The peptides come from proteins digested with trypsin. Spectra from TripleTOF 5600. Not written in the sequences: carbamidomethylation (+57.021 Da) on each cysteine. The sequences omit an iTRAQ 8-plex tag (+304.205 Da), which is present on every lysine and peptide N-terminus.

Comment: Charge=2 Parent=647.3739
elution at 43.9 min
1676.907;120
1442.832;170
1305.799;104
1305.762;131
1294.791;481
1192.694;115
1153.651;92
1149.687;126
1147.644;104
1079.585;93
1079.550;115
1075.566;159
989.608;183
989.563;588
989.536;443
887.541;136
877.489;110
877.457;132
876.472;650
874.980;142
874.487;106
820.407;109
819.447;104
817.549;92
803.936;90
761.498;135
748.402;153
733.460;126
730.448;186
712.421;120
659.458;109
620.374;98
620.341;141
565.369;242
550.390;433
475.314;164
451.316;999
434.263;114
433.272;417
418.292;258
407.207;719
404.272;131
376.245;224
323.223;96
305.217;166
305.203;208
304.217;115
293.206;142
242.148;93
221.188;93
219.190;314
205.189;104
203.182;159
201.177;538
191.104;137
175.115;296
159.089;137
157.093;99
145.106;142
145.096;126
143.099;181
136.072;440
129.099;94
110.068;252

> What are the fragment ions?
407.207 is y3; 748.402 is y6; 819.447 is y7; 876.472 is y8; 418.292 is b1; 475.314 is b2; 887.541 is b6

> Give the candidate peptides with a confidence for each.
1) LGALIDTMR - 0.98

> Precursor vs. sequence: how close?
m/z (calc) = 647.3787; error = -7.5 ppm.

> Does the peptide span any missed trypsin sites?
Missed sites: 0.

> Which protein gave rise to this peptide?
ACT domain-containing protein ACR (DS421_19g671000, A0A6B9VCD4), residues 155 to 163; it is shared, with other genes numbering 1.

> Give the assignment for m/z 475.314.
mz=475.314; ion=b2; description=the first 2 residues (LG), charge 1+